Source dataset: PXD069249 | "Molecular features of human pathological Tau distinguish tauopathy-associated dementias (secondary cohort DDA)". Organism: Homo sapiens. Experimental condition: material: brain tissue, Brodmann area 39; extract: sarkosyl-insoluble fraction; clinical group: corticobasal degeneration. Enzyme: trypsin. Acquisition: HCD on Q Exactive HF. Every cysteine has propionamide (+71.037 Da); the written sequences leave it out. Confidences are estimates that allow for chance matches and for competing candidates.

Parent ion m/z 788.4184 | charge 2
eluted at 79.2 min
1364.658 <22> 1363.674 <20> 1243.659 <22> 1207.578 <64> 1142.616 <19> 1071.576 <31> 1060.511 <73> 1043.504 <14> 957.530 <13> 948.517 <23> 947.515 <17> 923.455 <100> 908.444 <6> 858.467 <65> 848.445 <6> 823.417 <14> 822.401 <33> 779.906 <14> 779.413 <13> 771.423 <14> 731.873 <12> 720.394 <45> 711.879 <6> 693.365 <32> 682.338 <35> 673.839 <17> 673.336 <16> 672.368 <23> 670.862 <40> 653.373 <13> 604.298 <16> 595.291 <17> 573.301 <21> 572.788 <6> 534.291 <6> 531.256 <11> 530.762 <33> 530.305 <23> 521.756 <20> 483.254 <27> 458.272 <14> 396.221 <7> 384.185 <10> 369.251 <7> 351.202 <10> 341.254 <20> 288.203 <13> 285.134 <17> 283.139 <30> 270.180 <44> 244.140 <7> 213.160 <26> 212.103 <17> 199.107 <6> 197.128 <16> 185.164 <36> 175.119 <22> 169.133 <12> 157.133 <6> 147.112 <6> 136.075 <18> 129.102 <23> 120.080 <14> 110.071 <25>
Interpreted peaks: {"y1 +R": 175.119, "y5": 530.305, "y6 +Y": 693.365, "y7 +E": 822.401, "y8 +T": 923.455, "y9 +H": 1060.511, "y9²⁺": 530.762, "y10 +F": 1207.578, "y10²⁺": 604.298, "y12 +GV": 1363.674, "y12²⁺": 682.338, "y13²⁺ +V": 731.873, "b2 +LV": 213.160, "b3 +G": 270.180, "b4 +V": 369.251, "b6 +FH": 653.373, "y9-H2O²⁺": 521.756, "y10-H2O²⁺": 595.291, "y12-H2O²⁺": 673.336, "a2": 185.164, "a4": 341.254, "p-H2O²⁺": 779.413, "p-NH3²⁺": 779.906, "int(FH)": 285.134, "immonium H": 110.071, "immonium F": 120.080, "immonium Y": 136.075, "y12-H2O²⁺ iso1": 673.839}
Hits:
1) LVGVFHTEYGALNR - high, 99%
Modifications: none; Molecular formula: C72H110N20O20; Calculated mass: 1574.8205 Da; Share of listed intensity explained: 55%; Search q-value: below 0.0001; Source protein: Protein NipSnap homolog 3A (NIPSNAP3A, Q9UFN0); Protein positions: 180-193; Organism: Homo sapiens